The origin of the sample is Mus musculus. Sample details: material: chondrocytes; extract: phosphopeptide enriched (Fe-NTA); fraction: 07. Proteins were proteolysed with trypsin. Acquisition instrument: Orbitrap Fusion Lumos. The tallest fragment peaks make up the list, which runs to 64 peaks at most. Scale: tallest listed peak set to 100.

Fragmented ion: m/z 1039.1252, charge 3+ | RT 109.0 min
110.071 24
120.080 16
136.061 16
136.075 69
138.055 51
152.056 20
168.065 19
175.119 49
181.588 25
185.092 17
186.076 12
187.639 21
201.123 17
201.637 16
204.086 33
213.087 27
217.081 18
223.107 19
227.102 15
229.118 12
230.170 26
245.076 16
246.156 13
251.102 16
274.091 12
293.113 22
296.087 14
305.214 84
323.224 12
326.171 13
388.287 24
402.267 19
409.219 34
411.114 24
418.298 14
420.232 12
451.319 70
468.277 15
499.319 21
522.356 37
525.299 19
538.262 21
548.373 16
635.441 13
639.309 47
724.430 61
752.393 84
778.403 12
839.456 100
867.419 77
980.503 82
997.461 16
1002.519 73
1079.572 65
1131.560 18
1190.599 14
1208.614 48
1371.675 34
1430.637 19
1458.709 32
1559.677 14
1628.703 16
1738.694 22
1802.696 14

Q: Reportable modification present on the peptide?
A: Yes, record a TMTpro tag on the N-terminus and phosphorylation on S8.

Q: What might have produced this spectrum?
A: [TMTpro]-PPPQDYES[Phospho]DDESYEVLDLTEYAR (0.99)

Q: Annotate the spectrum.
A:
- y1+, 175.119
- y2+, 246.156
- y3+, 409.219
- y4+, 538.262
- y5+, 639.309
- y6+, 752.393
- y7+, 867.419
- y8+, 980.503
- y9+, 1079.572
- y10+, 1208.614
- y11+, 1371.675
- y12+, 1458.709
- b1+, 402.267
- b2+, 499.319
- b4+, 724.430
- b5+, 839.456
- b6+, 1002.519
- b7+, 1131.560
- y10-H2O+, 1190.599
- b10-H3PO4+, 1430.637
- b11-H3PO4+, 1559.677
- internal EV-CO, 201.123
- internal ES, 217.081
- internal SY-CO, 223.107
- internal EV, 229.118
- internal DE, 245.076
- internal SY, 251.102
- internal YE, 293.113
- immonium Y, 136.075
- tag ion, 305.214